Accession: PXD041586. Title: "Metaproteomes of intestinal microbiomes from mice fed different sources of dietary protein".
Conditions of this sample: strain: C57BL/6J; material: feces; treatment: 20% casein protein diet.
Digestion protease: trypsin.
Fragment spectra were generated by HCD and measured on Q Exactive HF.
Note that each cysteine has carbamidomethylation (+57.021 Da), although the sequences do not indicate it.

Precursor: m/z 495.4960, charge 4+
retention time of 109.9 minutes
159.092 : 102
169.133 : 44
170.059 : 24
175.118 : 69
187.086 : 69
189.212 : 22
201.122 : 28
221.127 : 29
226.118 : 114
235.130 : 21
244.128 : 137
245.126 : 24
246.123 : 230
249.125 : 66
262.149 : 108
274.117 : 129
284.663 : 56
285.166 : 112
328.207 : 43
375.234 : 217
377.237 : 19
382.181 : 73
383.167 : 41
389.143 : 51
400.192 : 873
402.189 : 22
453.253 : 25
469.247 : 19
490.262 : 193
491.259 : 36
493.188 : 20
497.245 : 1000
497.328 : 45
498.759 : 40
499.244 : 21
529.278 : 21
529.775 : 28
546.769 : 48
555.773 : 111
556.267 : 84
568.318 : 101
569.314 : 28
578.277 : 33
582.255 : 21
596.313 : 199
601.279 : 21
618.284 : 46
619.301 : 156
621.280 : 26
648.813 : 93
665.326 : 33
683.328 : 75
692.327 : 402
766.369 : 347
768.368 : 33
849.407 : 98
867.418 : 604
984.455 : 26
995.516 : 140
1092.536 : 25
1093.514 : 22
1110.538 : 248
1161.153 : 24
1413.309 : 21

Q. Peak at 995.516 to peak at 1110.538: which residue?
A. The peaks are 115.022 apart, matching aspartate (D) with residue mass 115.027.

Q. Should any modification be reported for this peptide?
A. Nope.

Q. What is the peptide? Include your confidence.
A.
- RQDPVSWDKTFEDISR (almost certain)

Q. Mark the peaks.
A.
159.09,W immonium
175.12,y1
201.12,int IS
244.13,int DK
245.13,y2-NH3
246.12,int SW-CO
249.13,b4²⁺
262.15,y2
274.12,int SW
285.17,b2
375.23,y3
382.18,b3-H2O
383.17,b3-NH3
389.14,int SWD
400.19,b3
469.25,a4
490.26,y4
493.19,int TFED
497.25,b4
546.77,y9-H2O²⁺
555.77,y9²⁺
568.32,a5
596.31,b5
619.30,y5
648.81,y10²⁺
683.33,y11-H2O²⁺
692.33,y11²⁺
766.37,y6
849.41,y7-H2O
867.42,y7
984.46,b8
995.52,y8
1092.54,y9-H2O
1093.51,y9-NH3
1110.54,y9

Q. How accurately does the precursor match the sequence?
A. Calculated m/z: 495.4959; error: +0.2 ppm.

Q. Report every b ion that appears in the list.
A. b2, b3, b4, b5 and b8.

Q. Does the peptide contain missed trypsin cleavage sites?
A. The count is 2, after R1 and K9.

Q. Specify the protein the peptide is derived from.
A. Sucrase-isomaltase, intestinal (Mgam, A0A571BF69, Mus musculus), residues 1565 to 1580.